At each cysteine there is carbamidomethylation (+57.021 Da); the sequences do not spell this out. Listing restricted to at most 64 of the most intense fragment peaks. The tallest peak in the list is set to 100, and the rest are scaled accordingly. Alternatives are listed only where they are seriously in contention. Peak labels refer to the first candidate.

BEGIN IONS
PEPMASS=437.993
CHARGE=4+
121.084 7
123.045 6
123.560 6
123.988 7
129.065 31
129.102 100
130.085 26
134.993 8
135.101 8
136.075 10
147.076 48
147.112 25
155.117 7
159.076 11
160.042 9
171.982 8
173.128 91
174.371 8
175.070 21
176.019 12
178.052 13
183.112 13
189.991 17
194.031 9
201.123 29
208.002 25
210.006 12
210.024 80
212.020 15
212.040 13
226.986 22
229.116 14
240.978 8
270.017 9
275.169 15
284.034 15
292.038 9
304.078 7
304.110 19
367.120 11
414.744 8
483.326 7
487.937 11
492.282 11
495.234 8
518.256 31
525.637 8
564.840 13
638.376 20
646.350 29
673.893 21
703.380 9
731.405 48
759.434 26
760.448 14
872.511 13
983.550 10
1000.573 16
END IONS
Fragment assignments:
y1 147.112
y3 275.169
y5 518.256
y6 646.350
y7 759.434
y8 872.511
y9 1000.573
y10++ 564.840
y11++ 638.376
y12++ 673.893
y13++ 731.405
y13+++ 487.937
y14+++ 525.637
b2 175.070
y1-H2O 129.102
y1-NH3 130.085
y2-NH3 201.123
y9-NH3 983.550
y9-NH3++ 492.282
a2 147.076
int. KQIL 483.326
Peptide call: SSLDAFKQILKNEGAK
ID confidence: 0.99
Mods: none | Chemical formula: C77H129N21O25 | Matched intensity: 48% | Backbone bonds with an ion: 12 of 15 | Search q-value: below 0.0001 | Species: Arabidopsis thaliana | Precursor neutral mass: 1747.943 Da

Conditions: Species: Arabidopsis thaliana. Peptides were produced with trypsin as the protease.